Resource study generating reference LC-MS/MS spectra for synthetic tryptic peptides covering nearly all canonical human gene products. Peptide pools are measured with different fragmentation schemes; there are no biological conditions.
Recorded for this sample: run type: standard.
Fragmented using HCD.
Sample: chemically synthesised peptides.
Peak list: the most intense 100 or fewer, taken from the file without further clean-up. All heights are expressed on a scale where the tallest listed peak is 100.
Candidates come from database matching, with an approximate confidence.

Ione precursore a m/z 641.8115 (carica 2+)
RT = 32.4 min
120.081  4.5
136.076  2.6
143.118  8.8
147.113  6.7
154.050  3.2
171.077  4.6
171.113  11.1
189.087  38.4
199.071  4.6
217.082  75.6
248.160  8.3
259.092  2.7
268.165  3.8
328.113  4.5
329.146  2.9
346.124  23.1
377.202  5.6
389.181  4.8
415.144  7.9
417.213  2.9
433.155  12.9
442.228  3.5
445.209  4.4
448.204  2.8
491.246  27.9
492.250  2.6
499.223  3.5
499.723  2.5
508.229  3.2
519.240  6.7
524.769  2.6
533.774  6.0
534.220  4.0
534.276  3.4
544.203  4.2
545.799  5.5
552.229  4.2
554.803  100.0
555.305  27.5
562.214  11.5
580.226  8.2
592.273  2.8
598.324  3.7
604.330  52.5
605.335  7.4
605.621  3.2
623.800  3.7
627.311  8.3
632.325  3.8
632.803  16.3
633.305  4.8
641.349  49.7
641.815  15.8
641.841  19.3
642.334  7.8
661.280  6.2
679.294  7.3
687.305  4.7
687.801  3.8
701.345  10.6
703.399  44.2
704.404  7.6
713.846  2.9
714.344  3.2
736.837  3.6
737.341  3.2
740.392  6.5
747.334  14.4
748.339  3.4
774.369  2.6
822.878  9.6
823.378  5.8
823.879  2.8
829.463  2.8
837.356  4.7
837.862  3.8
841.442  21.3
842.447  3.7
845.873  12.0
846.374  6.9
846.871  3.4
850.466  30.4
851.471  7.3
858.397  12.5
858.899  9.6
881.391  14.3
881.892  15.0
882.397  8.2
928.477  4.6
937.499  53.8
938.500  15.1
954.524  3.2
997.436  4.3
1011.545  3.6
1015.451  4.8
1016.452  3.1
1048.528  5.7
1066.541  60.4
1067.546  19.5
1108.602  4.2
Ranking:
#1 SEESFVLNETK (0.99)
Modified residues: none; Calculated monoisotopic mass: 1281.6089 Da; Error: -0.3 ppm; Backbone bonds with an ion: 9 of 10; Neutral mass: 1281.608 Da; Stretches of unproven order: S1-E2
Peak assignments: 120.081 = imm F | 147.113 = y1 | 189.087 = a2 | 199.071 = b2-H2O | 217.082 = b2 | 248.160 = y2 | 259.092 = EE internal | 328.113 = b3-H2O | 346.124 = b3 | 377.202 = y3 | 415.144 = b4-H2O | 433.155 = b4 | 491.246 = y4 | 492.250 = y4 isotope | 524.769 = y9-H2O^2+ | 533.774 = y9^2+ | 534.276 = y9^2+ isotope | 552.229 = a5 | 562.214 = b5-H2O | 580.226 = b5 | 604.330 = y5 | 605.335 = y5 isotope | 632.803 = precursor-H2O^2+ | 633.305 = precursor-H2O^2+ isotope | 641.815 = precursor^2+ | 661.280 = b6-H2O | 679.294 = b6 | 703.399 = y6 | 704.404 = y6 isotope | 774.369 = b7-H2O | 850.466 = y7 | 851.471 = y7 isotope | 937.499 = y8 | 938.500 = y8 isotope | 1048.528 = y9-H2O | 1066.541 = y9 | 1067.546 = y9 isotope